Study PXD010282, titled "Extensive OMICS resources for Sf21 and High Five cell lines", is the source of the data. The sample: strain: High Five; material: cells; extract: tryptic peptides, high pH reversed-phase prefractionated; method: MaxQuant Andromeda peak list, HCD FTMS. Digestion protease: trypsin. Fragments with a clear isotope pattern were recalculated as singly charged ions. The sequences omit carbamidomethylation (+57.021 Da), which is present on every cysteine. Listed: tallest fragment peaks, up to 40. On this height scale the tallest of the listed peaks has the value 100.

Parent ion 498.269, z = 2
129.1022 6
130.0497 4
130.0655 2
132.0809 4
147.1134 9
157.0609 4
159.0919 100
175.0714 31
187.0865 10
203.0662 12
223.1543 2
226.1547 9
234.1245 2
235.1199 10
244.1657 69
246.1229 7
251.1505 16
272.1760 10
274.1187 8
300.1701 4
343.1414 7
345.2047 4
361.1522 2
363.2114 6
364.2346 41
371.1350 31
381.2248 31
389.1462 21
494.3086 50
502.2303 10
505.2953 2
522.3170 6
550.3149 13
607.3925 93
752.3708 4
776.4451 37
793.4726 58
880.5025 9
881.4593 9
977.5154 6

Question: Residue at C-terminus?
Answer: Lysine, written K.

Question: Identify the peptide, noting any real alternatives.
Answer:
* DSWLLHPK (0.99)

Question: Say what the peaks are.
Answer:
147.1134,y(1)
244.1657,y(2)
381.2248,y(3)
494.3086,y(4)
607.3925,y(5)
793.4726,y(6)
880.5025,y(7)
203.0662,b(2)
389.1462,b(3)
502.2303,b(4)
752.3708,b(6)
129.1022,y(1)-H2O
226.1547,y(2)-H2O
363.2114,y(3)-H2O
776.4451,y(6)-NH3
371.1350,b(3)-H2O
175.0714,a(2)
361.1522,a(3)
223.1543,int LH-CO
235.1199,int HP
246.1229,int SW-CO
251.1505,int LH
272.1760,int WL-CO
274.1187,int SW
300.1701,int WL
364.2346,int LLH
550.3149,int WLLH
159.0919,imm W

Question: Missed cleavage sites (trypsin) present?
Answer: Zero.

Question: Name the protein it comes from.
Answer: Programmed cell death protein 2 (LOC113495119, A0A7E5VML1, Trichoplusia ni), residues 16 to 23.

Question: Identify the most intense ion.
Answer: That peak, m/z 159.0919, is imm W: the immonium ion of tryptophan.